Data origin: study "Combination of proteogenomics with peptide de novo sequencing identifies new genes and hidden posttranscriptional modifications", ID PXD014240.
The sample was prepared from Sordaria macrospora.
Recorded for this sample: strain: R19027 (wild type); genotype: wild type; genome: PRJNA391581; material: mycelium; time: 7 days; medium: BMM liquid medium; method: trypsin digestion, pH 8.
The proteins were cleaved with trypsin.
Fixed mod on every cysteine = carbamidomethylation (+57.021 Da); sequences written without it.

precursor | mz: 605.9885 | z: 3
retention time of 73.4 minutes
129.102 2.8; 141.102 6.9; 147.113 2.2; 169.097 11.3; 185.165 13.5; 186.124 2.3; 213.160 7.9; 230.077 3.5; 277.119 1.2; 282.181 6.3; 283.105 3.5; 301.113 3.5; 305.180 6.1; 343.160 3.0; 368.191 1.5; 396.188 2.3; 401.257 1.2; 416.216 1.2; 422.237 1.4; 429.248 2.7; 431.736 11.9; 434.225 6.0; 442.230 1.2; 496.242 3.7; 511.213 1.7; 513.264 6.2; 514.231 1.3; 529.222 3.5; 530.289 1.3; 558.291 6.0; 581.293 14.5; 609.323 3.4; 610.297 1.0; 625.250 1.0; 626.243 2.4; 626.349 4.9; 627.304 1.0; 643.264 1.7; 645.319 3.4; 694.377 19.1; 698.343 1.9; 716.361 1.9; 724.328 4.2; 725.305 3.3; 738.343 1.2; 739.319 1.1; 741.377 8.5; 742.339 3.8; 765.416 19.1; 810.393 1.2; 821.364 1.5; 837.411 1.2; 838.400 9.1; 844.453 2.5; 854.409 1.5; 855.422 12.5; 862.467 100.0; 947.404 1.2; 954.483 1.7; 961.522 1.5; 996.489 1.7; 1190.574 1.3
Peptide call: LVEGNLDNVPALFESAK (99%)
Chemical formula: C81H130N20O27 | Monoisotopic mass: 1814.9414 Da | Mass error: +1.2 ppm | Explained intensity: 86% | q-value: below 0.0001 | Protein: NmrA-like domain-containing protein (SMACR_07756, A0A8S8ZQV8) | Organism: Sordaria macrospora | Precursor neutral mass: 1814.944 Da | Residues whose order the peaks leave open: L1-V2, E3-N5, S15-A16
Marked peaks: 129.102 [y1-H2O], 141.102 [int. PA-CO], 147.113 [y1], 169.097 [int. PA], 185.165 [a2], 213.160 [b2], 230.077 [int. DN], 277.119 [int. FE], 282.181 [int. PAL], 283.105 [int. EGN-H2O], 301.113 [int. EGN], 305.180 [y3], 343.160 [int. NLD], 416.216 [y4-H2O], 429.248 [int. PALF], 431.736 [y8++], 434.225 [y4], 442.230 [int. LDNV], 496.242 [b5-NH3], 513.264 [b5], 558.291 [int. PALFE], 581.293 [y5], 609.323 [b6-NH3], 626.349 [b6], 645.319 [int. PALFES], 694.377 [y6], 741.377 [b7], 765.416 [y7], 837.411 [b8-H2O], 838.400 [b8-NH3], 844.453 [y8-H2O], 855.422 [b8], 862.467 [y8], 954.483 [b9], 961.522 [y9]